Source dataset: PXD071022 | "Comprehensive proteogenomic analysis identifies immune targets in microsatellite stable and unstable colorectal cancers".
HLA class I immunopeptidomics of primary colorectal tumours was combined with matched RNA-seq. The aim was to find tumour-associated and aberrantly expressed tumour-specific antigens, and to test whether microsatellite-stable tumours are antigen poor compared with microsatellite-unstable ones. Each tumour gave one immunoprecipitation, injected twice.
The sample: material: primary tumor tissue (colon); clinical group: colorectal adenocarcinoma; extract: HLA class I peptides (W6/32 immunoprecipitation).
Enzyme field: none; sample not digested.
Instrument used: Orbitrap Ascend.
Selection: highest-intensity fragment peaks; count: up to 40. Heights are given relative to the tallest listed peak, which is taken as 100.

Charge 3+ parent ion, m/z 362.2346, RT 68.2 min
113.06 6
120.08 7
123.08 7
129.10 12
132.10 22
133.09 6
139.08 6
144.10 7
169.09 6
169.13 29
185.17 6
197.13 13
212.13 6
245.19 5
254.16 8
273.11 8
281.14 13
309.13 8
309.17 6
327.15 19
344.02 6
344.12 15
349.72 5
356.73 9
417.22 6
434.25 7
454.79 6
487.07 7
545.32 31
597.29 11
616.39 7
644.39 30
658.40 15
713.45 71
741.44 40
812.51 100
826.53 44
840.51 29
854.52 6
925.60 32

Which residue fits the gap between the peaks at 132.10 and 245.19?
Here the gap is 113.09, a match for leucine or isoleucine (L/I) with its residue mass of 113.08.

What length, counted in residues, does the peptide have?
Residue count: 9.

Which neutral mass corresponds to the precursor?
1083.682 Da, which is the difference m/z − 1.00728 multiplied by 3.

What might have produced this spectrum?
#1 RPYKPVVLL (firm)

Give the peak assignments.
132.10 (y1), 245.19 (y2), 254.16 (b2), 417.22 (b3), 545.32 (b4), 713.45 (a6), 741.44 (b6), 812.51 (a7), 840.51 (b7)

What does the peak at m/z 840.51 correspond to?
For m/z 840.51, the assignment is b7: the first 7 residues (RPYKPVV), charge 1+.